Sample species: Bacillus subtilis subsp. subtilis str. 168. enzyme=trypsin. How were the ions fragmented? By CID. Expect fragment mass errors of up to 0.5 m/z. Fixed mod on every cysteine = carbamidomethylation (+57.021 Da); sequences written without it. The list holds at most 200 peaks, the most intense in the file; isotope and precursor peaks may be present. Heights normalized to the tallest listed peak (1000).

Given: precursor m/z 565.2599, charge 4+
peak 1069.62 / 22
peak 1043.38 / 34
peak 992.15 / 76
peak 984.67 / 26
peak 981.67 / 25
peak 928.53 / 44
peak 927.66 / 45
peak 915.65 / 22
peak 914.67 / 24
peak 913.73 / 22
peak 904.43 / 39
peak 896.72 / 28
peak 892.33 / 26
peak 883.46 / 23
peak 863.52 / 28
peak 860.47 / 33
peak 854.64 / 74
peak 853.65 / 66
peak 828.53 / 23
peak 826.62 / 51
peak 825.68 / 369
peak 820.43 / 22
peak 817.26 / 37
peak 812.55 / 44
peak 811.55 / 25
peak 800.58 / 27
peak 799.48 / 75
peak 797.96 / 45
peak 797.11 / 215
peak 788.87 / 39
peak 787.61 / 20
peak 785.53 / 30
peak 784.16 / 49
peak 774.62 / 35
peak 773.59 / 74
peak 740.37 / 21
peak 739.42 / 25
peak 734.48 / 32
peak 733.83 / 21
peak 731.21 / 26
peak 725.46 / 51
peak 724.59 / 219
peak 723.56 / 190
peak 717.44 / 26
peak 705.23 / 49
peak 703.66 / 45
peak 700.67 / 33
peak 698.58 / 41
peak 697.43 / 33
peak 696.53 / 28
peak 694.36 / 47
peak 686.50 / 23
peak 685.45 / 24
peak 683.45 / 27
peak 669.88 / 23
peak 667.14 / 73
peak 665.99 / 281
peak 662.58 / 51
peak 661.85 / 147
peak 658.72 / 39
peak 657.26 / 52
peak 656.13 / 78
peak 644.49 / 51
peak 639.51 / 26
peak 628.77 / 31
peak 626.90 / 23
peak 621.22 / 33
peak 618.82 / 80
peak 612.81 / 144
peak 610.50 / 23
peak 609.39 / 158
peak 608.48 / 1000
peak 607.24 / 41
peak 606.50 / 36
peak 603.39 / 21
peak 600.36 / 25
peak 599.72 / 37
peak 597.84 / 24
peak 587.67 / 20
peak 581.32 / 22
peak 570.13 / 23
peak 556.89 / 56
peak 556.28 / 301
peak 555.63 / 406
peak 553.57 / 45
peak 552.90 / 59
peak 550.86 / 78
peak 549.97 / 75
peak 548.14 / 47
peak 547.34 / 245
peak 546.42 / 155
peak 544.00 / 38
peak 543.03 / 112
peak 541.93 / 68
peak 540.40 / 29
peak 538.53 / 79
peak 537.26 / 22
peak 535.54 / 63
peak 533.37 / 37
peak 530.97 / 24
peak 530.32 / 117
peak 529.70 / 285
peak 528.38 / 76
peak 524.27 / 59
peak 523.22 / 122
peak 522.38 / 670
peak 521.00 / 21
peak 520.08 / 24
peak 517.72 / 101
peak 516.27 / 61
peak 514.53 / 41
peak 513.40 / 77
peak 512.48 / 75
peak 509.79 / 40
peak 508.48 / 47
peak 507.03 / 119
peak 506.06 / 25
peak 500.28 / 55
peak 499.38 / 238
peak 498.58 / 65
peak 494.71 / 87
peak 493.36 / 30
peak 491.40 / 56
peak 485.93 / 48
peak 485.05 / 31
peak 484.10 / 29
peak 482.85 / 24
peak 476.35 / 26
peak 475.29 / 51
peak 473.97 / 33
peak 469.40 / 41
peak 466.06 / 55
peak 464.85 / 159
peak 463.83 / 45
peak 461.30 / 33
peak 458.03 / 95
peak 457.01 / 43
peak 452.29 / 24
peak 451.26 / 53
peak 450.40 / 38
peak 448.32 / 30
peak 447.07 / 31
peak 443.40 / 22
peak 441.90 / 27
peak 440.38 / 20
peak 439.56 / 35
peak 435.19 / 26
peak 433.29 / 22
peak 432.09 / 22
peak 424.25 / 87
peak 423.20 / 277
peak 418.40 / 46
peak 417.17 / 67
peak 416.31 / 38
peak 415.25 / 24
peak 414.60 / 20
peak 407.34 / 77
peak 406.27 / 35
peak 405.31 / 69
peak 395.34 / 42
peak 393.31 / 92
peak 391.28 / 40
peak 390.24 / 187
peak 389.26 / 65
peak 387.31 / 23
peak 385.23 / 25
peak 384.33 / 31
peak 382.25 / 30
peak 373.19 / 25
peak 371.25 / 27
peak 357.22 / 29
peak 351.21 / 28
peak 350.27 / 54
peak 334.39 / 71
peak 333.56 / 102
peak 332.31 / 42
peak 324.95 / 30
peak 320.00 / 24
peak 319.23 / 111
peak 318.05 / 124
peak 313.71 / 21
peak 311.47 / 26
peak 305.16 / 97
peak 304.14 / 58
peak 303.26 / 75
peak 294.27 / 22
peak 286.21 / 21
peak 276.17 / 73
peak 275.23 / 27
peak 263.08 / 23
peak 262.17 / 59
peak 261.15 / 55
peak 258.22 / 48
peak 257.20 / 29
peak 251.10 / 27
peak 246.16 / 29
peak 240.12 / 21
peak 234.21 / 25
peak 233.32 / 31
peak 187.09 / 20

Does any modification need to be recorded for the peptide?
No.

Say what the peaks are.
276.17 -> y2, 305.16 -> b4^2, 318.05 -> y5^2, 333.56 -> b5^2, 423.20 -> b3, 424.25 -> b3 13C, 464.85 -> b7^2, 522.38 -> b8^2, 608.48 -> y11^2, 612.81 -> y16^3 or b16-H2O^3, 661.85 -> b17^3, 665.99 -> y12^2, 723.56 -> y13^2, 797.11 -> y14^2, 825.68 -> y15^2, 1043.38 -> b8

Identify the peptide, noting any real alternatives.
1) REHWGFDDPARAQGTEEEK 0.99

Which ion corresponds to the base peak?
mz=608.48; ion=y11^2; description=the last 11 residues (PARAQGTEEEK), charge 2+